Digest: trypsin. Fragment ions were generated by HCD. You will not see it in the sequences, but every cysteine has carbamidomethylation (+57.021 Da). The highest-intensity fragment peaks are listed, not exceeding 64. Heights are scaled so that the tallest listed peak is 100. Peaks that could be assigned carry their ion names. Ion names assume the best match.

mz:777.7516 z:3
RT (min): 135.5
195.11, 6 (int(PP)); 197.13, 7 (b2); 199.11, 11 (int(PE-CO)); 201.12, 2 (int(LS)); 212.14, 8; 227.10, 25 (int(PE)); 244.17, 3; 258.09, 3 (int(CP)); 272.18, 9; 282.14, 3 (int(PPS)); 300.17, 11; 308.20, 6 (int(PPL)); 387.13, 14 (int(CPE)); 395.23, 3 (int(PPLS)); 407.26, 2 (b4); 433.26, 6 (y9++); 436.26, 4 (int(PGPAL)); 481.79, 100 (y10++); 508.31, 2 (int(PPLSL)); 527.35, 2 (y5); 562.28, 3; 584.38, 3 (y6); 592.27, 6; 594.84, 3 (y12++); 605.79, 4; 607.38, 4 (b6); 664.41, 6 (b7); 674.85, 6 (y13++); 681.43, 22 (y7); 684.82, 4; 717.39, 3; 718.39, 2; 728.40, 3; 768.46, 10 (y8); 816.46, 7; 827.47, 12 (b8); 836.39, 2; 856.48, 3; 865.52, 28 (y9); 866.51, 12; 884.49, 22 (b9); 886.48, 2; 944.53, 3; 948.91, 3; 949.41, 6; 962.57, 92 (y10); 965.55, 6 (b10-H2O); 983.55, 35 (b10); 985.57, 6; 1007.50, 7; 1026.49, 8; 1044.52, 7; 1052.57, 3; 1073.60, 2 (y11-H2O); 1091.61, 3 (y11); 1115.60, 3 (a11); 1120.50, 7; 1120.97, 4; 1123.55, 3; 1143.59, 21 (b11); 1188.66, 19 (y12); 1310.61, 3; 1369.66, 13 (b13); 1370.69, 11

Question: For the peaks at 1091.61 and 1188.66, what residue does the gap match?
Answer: The two peaks differ by 97.05; this matches proline (P), residue mass 97.05.

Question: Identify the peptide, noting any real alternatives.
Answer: VPPLSLGYGVCPEPPSPGPALVK
P(correct): 0.98

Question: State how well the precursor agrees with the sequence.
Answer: Theoretical m/z = 777.7521, thus error = -0.6 ppm.